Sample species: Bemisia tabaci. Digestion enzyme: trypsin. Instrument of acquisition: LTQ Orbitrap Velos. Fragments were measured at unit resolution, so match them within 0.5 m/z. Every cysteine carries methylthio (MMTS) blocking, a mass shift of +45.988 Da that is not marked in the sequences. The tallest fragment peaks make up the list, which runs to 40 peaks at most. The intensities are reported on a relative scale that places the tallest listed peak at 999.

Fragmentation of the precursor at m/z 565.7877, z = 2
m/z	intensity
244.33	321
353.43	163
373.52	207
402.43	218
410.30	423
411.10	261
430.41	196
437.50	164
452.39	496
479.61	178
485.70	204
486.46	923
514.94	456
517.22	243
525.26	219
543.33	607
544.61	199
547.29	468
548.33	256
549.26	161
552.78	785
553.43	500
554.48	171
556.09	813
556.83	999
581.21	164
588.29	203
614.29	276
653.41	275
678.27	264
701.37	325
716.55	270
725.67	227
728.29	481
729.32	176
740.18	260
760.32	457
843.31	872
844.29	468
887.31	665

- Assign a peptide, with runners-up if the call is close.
  [Acetyl]-AASVTAASGEPK
Match confidence: 99%

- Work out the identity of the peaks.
  430.41 y9²⁺, 517.22 y5, 525.26 b6-H2O, 543.33 b6, 556.83 parent-H2O²⁺, 588.29 y6, 614.29 b7, 701.37 b8, 760.32 y8, 887.31 b10

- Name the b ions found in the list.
  b6, b7, b8 and b10.

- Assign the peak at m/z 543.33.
  m/z 543.33 is labelled b6, which refers to the first 6 residues (AASVTA), charge 1+.